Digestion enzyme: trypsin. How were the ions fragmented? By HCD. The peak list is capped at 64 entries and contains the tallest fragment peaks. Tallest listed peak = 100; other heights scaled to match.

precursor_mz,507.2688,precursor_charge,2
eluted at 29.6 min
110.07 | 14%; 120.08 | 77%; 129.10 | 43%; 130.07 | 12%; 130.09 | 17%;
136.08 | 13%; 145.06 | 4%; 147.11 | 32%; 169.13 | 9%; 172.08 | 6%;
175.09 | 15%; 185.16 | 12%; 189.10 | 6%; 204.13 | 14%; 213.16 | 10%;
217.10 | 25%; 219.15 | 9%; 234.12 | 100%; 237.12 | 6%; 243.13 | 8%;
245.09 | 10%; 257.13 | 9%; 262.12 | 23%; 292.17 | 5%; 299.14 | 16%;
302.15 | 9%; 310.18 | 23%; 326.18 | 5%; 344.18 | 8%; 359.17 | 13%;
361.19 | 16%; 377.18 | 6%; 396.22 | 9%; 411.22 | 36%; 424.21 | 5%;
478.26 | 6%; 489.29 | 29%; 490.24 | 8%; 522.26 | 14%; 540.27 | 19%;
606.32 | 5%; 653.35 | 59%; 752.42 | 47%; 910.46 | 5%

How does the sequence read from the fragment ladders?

Charge 2+ and m/z 507.2688 put the neutral mass of the precursor at 1012.523 Da.

The y series is read from the C-terminus and starts from water plus a proton (19.018):
y1 147.11: +128.09 = K
y2 310.18: +163.07 = Y
y3 411.22: +101.04 = T
y4 540.27: +129.05 = E
y5 653.35: +113.08 = L/I
y6 752.42: +99.07 = V
Delta mass, final y ion to intact peptide (MH+): 261.11 = a mass that would fit F + N

b ladder (N-terminus first), start = proton (1.007):
b2 262.12: +261.11 = a mass that would fit F + N
b3 361.19: +99.07 = V

Putting the steps together: <gap 261.11>VLETYK. This is not a full sequence. Each L may be isoleucine.

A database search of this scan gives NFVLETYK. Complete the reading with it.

NF weighs 261.111, for the gap of 261.11.
Whole peptide: calculated 1012.523 Da, measured 1012.523.

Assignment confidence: firm
Peak labels: 120.08: Imm-F, 129.10: y1-H2O, 130.09: y1-NH3, 136.08: Imm-Y, 147.11: y1, 185.16: internal-VL-CO, 213.16: internal-VL, 234.12: a2, 243.13: internal-LE, 245.09: b2-NH3, 262.12: b2, 292.17: y2-H2O, 310.18: y2, 344.18: internal-LET, 361.19: b3, 411.22: y3, 522.26: y4-H2O, 540.27: y4, 653.35: y5, 752.42: y6